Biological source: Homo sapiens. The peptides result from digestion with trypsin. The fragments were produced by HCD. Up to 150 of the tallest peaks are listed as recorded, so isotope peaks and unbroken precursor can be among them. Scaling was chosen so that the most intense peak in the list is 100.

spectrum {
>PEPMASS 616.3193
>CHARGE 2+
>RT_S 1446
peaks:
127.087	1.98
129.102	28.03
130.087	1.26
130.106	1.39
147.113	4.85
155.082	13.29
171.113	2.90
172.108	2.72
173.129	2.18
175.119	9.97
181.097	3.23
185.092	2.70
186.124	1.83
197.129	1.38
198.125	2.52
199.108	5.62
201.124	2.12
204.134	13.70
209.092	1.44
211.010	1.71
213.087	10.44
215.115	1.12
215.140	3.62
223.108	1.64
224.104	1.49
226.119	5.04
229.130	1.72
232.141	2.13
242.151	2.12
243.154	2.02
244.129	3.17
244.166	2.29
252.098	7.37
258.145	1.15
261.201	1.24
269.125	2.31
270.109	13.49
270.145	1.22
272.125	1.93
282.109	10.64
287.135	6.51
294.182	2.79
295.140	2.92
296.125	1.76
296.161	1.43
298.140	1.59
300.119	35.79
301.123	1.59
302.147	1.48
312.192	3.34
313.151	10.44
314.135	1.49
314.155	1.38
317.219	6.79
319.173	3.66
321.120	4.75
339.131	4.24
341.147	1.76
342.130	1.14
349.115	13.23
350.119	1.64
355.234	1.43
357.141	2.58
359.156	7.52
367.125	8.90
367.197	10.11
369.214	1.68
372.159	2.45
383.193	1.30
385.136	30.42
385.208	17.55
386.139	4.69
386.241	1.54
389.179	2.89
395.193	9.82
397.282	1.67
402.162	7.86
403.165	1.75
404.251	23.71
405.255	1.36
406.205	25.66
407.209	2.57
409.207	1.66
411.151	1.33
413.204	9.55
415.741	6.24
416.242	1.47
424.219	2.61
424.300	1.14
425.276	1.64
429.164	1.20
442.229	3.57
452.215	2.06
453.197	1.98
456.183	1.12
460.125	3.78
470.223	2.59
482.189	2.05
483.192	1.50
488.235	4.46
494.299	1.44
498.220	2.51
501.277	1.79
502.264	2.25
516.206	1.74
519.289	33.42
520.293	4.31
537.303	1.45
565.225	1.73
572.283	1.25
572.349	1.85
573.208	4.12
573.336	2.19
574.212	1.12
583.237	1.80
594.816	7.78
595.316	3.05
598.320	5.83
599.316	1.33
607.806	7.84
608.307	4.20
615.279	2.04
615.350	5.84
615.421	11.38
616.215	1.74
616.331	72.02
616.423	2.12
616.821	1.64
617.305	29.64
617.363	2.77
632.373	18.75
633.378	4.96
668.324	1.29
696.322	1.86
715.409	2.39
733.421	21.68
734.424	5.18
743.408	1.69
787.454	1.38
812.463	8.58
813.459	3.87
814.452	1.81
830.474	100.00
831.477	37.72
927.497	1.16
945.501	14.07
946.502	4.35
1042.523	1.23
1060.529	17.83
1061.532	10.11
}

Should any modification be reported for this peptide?
Yes, the peptide bears carbamylation on the N-terminus.

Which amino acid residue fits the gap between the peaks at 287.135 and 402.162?
The match is aspartate (D): gap 115.027, residue mass 115.027.

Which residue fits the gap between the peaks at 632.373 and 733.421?
Measured gap 101.048 versus residue mass 101.048: a match to threonine (T).

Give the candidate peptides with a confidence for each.
[Carbamyl]-KDDPTLLSSGR 99%

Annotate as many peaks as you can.
int PT-CO 171.113; b1+ 172.108; int LS-CO 173.129; y1+ 175.119; int PT-H2O 181.097; int DP-CO 185.092; int TL-H2O 197.129; int PT 199.108; int LS 201.124; int DP 213.087; y2-NH3+ 215.115; int TL 215.140; y2+ 232.141; b2-H2O+ 269.125; b2-NH3+ 270.109; b2+ 287.135; int PTL-H2O 294.182; int DPT-H2O 296.125; y3-NH3+ 302.147; int PTL 312.192; int DPT 314.135; y3+ 319.173; b3-NH3+ 385.136; b3-NH3+ iso1 386.139; y4-NH3+ 389.179; b3+ 402.162; b3+ iso1 403.165; y4+ 406.205; y4+ iso1 407.209; y8++ 415.741; y8++ iso1 416.242; int PTLL 425.276; int DDPT 429.164; b4-NH3+ 482.189; y5-H2O+ 501.277; y5-NH3+ 502.264; y5+ 519.289; y5+ iso1 520.293; b5-NH3+ 583.237; precursor-NH3++ 607.806; precursor-NH3++ iso1 608.307; y6+ 632.373; y6+ iso1 633.378; b6-NH3+ 696.322; y7-H2O+ 715.409; y7+ 733.421; y7+ iso1 734.424; y8-H2O+ 812.463; y8-H2O+ iso1 813.459; y8+ 830.474; y8+ iso1 831.477; y9-H2O+ 927.497; y9+ 945.501; y9+ iso1 946.502; y10-H2O+ 1042.523; y10+ 1060.529; y10+ iso1 1061.532